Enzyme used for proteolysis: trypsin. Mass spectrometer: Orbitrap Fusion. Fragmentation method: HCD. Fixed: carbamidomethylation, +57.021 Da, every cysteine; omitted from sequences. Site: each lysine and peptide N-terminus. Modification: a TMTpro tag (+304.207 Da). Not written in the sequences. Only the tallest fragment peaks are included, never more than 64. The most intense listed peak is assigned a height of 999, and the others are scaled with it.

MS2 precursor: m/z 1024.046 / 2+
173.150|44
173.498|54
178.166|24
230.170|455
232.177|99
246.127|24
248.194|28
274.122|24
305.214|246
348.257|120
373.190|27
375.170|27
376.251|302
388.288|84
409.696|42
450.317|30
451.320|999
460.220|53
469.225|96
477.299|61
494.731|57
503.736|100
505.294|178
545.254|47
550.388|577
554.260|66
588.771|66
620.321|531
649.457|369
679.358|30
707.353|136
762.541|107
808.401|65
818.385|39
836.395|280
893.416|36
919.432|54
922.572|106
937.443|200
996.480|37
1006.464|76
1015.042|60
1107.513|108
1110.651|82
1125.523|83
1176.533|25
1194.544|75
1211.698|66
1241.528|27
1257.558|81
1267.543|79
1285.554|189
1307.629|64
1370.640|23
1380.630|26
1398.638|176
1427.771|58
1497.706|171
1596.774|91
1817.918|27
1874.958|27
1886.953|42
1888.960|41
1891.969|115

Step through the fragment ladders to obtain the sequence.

Precursor at m/z 1024.046 and 2+, hence neutral mass 2046.077 Da.

y series read C-terminus first; origin at water plus a proton (19.018):
y1 451.320: +432.302 = K(+304.21)
y2 550.388: +99.068 = V
y3 649.457: +99.069 = V
y4 762.541: +113.084 = L/I
y5 922.572: +160.031 = C(+57.02)
y7 1110.651: +188.079 = a gap that fits G + M, or S + T (order open)
y8 1211.698: +101.047 = T
y10 1427.771: +216.073 = a gap that fits D + T, or E + S (order open)
What remains between the final y ion and the whole peptide (MH+)? 619.31 = a gap that fits E + W, after taking off the terminal +304.21 (order open)

Reading from the N-terminal end, the b series starts at a proton (1.007):
b1 376.251: +375.244 = A with the terminal +304.21
b2 505.294: +129.043 = E
b3 620.321: +115.027 = D
b4 707.353: +87.032 = S
b5 836.395: +129.042 = E
b6 937.443: +101.048 = T
b8 1125.523: +188.080 = a gap that fits G + M, or S + T (order open)
b9 1285.554: +160.031 = C(+57.02)
b10 1398.638: +113.084 = L/I
b11 1497.706: +99.068 = V
b12 1596.774: +99.068 = V
Gap from the last b ion to MH+ - H2O: 432.30 = K(+304.21)

What the steps support is AEDSET[188.080]CLVVK; they leave the rest open. L = Leu or Ile.

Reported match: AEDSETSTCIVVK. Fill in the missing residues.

The gap of 188.080 is ST, calculated 188.080.
Its calculated mass is 2046.080 Da, and the precursor gives 2046.077.

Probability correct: 99%
Labelled peaks: y1 at 451.320; y2 at 550.388; y3 at 649.457; y4 at 762.541; y5 at 922.572; y7 at 1110.651; y8 at 1211.698; y10 at 1427.771; b1 at 376.251; b2 at 505.294; b3 at 620.321; b4 at 707.353; b5 at 836.395; b6 at 937.443; b8 at 1125.523; b9 at 1285.554; b10 at 1398.638; b11 at 1497.706; b12 at 1596.774; b5-H2O at 818.385; b6-H2O at 919.432; b7-H2O at 1006.464; b8-H2O at 1107.513; b9-H2O at 1267.543; b10-H2O at 1380.630; a1 at 348.257; a2 at 477.299; a4 at 679.358; a5 at 808.401; a9 at 1257.558; a10 at 1370.640; precursor-H2O²⁺ at 1015.042; internal CI-CO at 246.127; internal CI at 274.122; internal CIV at 373.190; internal TCI at 375.170; tag ion at 305.214